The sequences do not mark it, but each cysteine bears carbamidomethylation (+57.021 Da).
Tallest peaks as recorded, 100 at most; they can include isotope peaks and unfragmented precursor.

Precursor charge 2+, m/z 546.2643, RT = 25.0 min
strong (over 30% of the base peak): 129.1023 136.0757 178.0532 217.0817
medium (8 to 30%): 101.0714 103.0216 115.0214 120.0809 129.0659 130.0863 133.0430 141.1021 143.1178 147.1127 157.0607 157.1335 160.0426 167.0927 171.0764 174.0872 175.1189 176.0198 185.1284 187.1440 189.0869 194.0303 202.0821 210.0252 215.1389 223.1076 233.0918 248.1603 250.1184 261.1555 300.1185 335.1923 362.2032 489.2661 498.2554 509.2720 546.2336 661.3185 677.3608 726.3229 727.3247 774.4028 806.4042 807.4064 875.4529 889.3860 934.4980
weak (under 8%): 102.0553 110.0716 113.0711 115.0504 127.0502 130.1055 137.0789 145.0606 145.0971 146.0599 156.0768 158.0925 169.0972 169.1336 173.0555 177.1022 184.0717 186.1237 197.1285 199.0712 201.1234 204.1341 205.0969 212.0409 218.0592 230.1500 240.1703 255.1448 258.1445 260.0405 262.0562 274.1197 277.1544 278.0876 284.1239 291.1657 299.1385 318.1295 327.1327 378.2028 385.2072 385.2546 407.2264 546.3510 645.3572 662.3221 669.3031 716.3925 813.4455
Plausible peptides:
* TDTIYYSTK 99%
Modifications: none
Molecular formula: C49H74N10O18
Neutral mass: 1090.514 Da
Order not shown by the fragments: T1-D2
Labelled peaks:
- y(1)-H2O, 129.1023
- y(1)-NH3, 130.0863
- y(1)-H2O+i, 130.1055
- immonium Y, 136.0757
- immonium Y+i, 137.0789
- y(1), 147.1127
- a(2), 189.0869
- b(2)-H2O, 199.0712
- b(2), 217.0817
- y(2)-H2O, 230.1500
- y(2), 248.1603
- b(3)-H2O, 300.1185
- b(3), 318.1295
- y(3), 335.1923
- int TIY, 378.2028
- y(4), 498.2554
- y(5), 661.3185
- y(5)+i, 662.3221
- y(6), 774.4028
- y(7), 875.4529
Probable second peptide in the scan: NSYGCFTGGK (2+, m/z 545.73): b(2) 202.0821, y(2) 204.1341, y(3) 261.1555, y(4) 362.2032, y(5) 509.2720, y(6) 669.3031, y(7) 726.3229, y(8) 889.3860

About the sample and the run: The sample is from Macrostomum lignano. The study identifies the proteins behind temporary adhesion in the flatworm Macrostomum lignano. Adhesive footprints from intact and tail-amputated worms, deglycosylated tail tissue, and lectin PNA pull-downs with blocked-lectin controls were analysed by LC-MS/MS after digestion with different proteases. Recorded for this sample: strain: DV1; material: adhesive footprints. Proteins were cut into peptides with trypsin. Mass spectrometer Q Exactive, fragmentation HCD.